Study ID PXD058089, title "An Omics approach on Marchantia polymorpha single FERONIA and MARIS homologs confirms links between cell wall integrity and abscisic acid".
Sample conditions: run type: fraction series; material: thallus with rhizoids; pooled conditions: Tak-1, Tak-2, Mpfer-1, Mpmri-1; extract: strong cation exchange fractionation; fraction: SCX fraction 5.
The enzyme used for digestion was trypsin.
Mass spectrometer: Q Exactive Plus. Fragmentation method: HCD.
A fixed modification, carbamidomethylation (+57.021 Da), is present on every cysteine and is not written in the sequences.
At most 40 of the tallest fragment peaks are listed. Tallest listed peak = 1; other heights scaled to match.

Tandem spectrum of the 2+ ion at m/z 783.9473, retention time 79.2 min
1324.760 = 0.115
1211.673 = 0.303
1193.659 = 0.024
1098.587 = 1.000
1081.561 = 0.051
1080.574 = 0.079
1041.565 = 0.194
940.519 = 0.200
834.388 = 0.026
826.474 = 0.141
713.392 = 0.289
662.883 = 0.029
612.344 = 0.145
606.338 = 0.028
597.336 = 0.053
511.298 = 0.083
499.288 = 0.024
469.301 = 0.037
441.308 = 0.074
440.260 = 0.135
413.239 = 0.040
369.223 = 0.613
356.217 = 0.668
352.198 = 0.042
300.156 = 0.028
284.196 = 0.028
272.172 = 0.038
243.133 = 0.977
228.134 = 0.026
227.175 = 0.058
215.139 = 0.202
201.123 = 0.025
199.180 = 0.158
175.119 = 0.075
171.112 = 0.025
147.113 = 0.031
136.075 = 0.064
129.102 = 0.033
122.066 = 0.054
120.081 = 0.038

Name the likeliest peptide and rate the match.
{"IELIGTNLTTAAPPR": "99%"}

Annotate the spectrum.
175.119 -> y1; 272.172 -> y2; 369.223 -> y3; 440.260 -> y4; 511.298 -> y5; 612.344 -> y6; 713.392 -> y7; 826.474 -> y8; 940.519 -> y9; 1041.565 -> y10; 1098.587 -> y11; 1211.673 -> y12; 606.338 -> y12++; 1324.760 -> y13; 662.883 -> y13++; 243.133 -> b2; 356.217 -> b3; 469.301 -> b4; 352.198 -> y3-NH3; 1080.574 -> y11-H2O; 1081.561 -> y11-NH3; 1193.659 -> y12-H2O; 597.336 -> y12-H2O++; 215.139 -> a2; 441.308 -> a4; 171.112 -> int IG; 199.180 -> int LI-CO; 227.175 -> int LI; 228.134 -> int NL; 284.196 -> int LIG; 413.239 -> int ELIG